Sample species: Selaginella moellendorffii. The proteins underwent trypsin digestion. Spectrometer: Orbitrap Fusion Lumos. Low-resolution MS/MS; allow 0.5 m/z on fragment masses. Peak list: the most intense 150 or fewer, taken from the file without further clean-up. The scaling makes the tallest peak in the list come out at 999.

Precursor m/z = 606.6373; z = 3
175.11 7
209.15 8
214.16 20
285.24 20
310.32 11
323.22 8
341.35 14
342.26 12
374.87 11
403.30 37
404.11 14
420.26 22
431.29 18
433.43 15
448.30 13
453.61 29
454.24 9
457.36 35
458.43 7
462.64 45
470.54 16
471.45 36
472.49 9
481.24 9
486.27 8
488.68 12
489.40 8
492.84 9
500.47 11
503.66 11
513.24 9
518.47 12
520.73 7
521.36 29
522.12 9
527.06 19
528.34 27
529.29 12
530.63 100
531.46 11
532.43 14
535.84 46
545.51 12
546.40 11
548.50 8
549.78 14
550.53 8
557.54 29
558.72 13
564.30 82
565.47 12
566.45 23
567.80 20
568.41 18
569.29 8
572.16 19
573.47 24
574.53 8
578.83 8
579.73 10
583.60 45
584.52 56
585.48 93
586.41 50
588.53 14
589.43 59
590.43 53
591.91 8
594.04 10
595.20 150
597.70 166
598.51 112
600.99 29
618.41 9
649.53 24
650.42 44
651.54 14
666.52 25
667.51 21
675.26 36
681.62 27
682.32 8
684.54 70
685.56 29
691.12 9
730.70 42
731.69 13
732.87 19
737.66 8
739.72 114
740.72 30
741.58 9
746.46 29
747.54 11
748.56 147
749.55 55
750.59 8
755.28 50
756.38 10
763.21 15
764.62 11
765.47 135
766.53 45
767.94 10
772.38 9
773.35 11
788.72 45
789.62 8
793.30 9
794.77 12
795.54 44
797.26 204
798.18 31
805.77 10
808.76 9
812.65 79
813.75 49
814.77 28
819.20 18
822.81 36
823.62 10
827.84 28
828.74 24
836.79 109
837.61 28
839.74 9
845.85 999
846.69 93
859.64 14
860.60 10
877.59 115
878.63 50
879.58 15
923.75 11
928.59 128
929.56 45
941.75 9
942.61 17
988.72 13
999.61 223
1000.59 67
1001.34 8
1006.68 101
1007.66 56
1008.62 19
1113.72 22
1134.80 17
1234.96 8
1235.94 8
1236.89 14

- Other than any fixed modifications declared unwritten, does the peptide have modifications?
  No modification to report.

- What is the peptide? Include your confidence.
    KPDEITKEEYGAFYK - 99%

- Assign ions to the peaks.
  457.36 (y3) | 458.43 (y3 M+1) | 471.45 (b8++) | 535.84 (b9++) | 564.30 (y14+++) | 566.45 (b5-NH3) | 583.60 (b5) | 585.48 (y5) | 681.62 (b12++) | 684.54 (b6) | 685.56 (b6 M+1) | 739.72 (y12++) | 748.56 (y6) | 749.55 (y6 M+1) | 795.54 (b7-NH3) | 797.26 (y13++) | 812.65 (b7) | 813.75 (b7 M+1) | 836.79 (b14++ or y14-H2O++) | 845.85 (y14++) | 877.59 (y7) | 878.63 (y7 M+1) | 1006.68 (y8) | 1007.66 (y8 M+1)

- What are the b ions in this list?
  b5, b6, b7, b8, b9 and b12.